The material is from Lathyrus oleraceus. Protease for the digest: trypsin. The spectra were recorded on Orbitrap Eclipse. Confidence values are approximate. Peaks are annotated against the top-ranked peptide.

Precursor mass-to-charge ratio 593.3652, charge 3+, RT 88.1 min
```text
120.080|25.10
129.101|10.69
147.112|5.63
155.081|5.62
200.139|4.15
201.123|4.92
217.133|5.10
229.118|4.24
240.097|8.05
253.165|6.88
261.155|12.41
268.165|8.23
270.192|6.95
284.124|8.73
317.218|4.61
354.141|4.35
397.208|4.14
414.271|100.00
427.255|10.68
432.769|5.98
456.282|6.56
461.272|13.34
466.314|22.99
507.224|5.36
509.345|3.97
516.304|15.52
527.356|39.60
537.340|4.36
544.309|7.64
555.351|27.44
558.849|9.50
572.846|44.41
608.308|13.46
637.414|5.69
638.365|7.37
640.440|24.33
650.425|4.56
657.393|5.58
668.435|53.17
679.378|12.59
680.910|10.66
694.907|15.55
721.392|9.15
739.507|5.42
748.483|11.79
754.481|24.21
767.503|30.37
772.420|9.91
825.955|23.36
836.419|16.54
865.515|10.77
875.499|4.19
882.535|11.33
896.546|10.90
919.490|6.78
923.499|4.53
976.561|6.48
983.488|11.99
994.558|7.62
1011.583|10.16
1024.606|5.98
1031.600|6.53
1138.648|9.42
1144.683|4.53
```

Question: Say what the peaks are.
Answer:
ion	m/z
y1-H2O	129.101
y1	147.112
int PG	155.081
int VE-CO	201.123
int VE	229.118
int IPG	268.165
y3	317.218
y4	414.271
int IVDV	427.255
b4	456.282
y5	527.356
b5-H2O	537.340
b5	555.351
y6	640.440
b6-H2O	650.425
b6	668.435
a7	739.507
y7	754.481
b7	767.503
y8-NH3	865.515
y8	882.535
b8	896.546
y9-NH3	994.558
y9	1011.583
b9	1024.606
b10	1138.648

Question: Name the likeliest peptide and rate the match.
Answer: KIVDVLVEQNIIPGIK
Reliability: 99%
Probable co-eluting peptide: LRPVPGKPADLPFFDLM[Oxidation]SIGGK, 4+, precursor 593.58. Ions: y3 261.155, b2 270.192, y5 461.272, b4 466.314, y6 608.308, y7 721.392, b7 748.483, y8 836.419, y9 983.488, b10 1031.600, b11 1144.683